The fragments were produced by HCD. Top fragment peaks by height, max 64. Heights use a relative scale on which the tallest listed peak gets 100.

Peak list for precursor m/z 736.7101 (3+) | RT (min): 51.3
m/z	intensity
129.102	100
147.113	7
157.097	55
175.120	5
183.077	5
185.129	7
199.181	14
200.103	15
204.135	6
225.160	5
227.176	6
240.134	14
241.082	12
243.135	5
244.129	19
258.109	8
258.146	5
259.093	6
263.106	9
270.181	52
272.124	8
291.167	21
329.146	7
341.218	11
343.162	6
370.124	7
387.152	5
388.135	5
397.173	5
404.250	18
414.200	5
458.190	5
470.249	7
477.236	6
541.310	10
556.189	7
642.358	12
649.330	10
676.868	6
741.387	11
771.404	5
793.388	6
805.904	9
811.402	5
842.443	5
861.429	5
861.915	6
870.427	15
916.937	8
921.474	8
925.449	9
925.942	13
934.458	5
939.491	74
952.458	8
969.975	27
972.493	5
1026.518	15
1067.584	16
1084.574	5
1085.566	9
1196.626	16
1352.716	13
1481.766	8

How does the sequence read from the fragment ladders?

For precursor m/z 736.7101 and charge 3+: neutral mass 2207.108 Da.

Beginning at water plus a proton (19.018), read the y ions from the C-terminus:
y1 147.113: +128.095 = K
y2 204.135: +57.022 = G
y3 291.167: +87.032 = S
y4 404.250: +113.083 = L/I
y5 541.310: +137.060 = H
y6 642.358: +101.048 = T
y7 771.404: +129.046 = E
y8 842.443: +71.039 = A
y9 939.491: +97.048 = P
y10 1067.584: +128.093 = K
y11 1196.626: +129.042 = E
y? 1352.716: +156.090 = a gap that could be R, or G + V
y? 1481.766: +129.050 = E
Last y -> MH+ (whole peptide): 726.35 = an open gap

From a start of one proton (1.007), the b ions read from the N-terminal end:
b? 157.097: +156.090 = a gap that could be R, or G + V
b? 270.181: +113.084 = L/I
b? 341.218: +71.037 = A

b 341.218 plus y 1481.766 differs from the neutral mass plus two protons by 386.14 = an open gap

The steps fix [gap 156.090]LA[gap 386.14]E[gap 156.090]EKPAETHLSGK, where a mass stands for residues that they leave open. I and L are not distinguished.

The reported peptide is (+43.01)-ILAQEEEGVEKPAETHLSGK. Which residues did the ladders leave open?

Gap 156.090 -> (+43.01)-I (156.090)
Gap 386.14 -> QEE (386.144)
Gap 156.090 -> GV (156.090)
The whole peptide comes to 2207.107 Da, against 2207.108 measured.

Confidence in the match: 0.99
Marked peaks:
a1	129.102
y1	147.113
b1	157.097
int LA	185.129
int AQ	200.103
y2	204.135
int EK-H2O	240.134
int EE-H2O	241.082
int QE	258.109
int EK	258.146
int EE	259.093
b2	270.181
y3	291.167
int AQE	329.146
b3	341.218
int EEE-H2O	370.124
int QEE	387.152
int EEE	388.135
y4	404.250
int AQEE	458.190
y9 2+	470.249
y5	541.310
y6	642.358
int PAETHL	649.330
y13 2+	676.868
y14 2+	741.387
y7	771.404
y15 2+	805.904
y8	842.443
y16-H2O 2+	861.429
y16-NH3 2+	861.915
y16 2+	870.427
y9-H2O	921.474
y17-H2O 2+	925.449
y17-NH3 2+	925.942
y17 2+	934.458
y9	939.491
y18 2+	969.975
y19 2+	1026.518
y10	1067.584
y11	1196.626
y13	1352.716
y14	1481.766